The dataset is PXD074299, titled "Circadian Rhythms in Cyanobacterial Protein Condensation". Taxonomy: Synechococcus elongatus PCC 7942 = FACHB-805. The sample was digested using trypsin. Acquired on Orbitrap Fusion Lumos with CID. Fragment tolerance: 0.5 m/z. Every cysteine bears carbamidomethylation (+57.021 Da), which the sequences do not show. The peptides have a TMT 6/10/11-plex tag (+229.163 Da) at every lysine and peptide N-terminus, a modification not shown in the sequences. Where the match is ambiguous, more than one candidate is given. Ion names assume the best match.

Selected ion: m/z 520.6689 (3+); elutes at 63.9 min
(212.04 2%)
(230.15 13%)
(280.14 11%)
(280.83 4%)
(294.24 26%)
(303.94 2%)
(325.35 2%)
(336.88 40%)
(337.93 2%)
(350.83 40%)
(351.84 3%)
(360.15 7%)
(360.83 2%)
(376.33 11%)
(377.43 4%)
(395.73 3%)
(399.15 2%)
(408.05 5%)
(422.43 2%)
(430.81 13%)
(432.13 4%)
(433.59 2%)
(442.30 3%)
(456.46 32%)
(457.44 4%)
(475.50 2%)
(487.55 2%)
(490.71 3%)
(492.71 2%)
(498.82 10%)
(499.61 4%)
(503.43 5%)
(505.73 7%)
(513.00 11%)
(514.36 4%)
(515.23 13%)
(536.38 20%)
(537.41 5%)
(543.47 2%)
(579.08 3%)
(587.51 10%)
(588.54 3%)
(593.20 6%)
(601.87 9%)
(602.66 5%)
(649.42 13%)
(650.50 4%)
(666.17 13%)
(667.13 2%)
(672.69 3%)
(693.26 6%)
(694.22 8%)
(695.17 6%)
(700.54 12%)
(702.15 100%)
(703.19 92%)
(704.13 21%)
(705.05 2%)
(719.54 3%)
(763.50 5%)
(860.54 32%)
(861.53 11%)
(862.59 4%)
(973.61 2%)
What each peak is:
y1 +K 376.33
y2 +C 536.38
y3 +L 649.42
y4 +N 763.50
y5 +P 860.54
y5^2 430.81
y6 +I 973.61
b1 +K 587.51
b1^2 294.24
b2 +I 700.54
b2^2 350.83
b4^2 +PN 456.46
b5^2 +L 513.00
y1 iso1 377.43
y2 iso1 537.41
b1 iso1 588.54
y3 iso1 650.50
y5 iso1 861.53
Possible identities:
1. KIPNLCK 99%
Modified residues: only the fixed ones
Share of listed intensity explained: 36%
Organism: Synechococcus elongatus
Residues the ladder does not order: none